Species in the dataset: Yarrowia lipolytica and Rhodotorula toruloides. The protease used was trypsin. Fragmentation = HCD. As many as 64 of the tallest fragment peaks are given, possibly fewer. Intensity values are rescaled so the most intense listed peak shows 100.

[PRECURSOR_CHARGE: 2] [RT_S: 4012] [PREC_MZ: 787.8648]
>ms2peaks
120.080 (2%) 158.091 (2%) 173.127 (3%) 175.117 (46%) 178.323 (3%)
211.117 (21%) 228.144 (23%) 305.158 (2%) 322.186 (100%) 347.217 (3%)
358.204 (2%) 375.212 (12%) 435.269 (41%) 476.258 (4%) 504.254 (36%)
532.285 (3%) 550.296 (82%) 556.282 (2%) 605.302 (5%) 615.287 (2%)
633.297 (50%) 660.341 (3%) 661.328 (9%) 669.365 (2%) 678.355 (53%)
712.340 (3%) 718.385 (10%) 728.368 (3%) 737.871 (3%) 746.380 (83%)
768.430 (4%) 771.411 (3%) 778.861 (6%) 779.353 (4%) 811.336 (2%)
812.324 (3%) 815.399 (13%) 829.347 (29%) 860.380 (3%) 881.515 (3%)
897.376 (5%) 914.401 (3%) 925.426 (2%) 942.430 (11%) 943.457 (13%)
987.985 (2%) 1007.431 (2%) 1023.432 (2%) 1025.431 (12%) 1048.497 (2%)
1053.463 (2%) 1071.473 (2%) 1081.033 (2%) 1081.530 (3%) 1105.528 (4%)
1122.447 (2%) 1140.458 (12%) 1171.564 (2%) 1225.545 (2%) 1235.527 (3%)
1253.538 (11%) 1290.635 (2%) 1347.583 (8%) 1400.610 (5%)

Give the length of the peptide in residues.
Residue count: 12.

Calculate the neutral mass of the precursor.
1573.715 Da, calculated as (m/z − 1.00728) × 2.

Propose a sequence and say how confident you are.
ARFEELC(triox)QDLFR
ID confidence: probable

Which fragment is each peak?
m/z 175.117: y1+
m/z 322.186: y2+
m/z 435.269: y3+
m/z 550.296: y4+
m/z 678.355: y5+
m/z 829.347: y6+
m/z 942.430: y7+
m/z 1071.473: y8+
m/z 1347.583: y10+
m/z 228.144: b2+
m/z 375.212: b3+
m/z 504.254: b4+
m/z 633.297: b5+
m/z 746.380: b6+
m/z 897.376: b7+
m/z 1025.431: b8+
m/z 1140.458: b9+
m/z 1253.538: b10+
m/z 1400.610: b11+
m/z 158.091: y1-NH3+
m/z 305.158: y2-NH3+
m/z 532.285: y4-H2O+
m/z 660.341: y5-H2O+
m/z 661.328: y5-NH3+
m/z 811.336: y6-H2O+
m/z 812.324: y6-NH3+
m/z 1053.463: y8-H2O+
m/z 211.117: b2-NH3+
m/z 615.287: b5-H2O+
m/z 728.368: b6-H2O+
m/z 1122.447: b9-H2O+
m/z 1235.527: b10-H2O+
m/z 347.217: a3+
m/z 476.258: a4+
m/z 605.302: a5+
m/z 718.385: a6+
m/z 1225.545: a10+
m/z 778.861: precursor-H2O++
m/z 779.353: precursor-NH3++
m/z 120.080: immonium F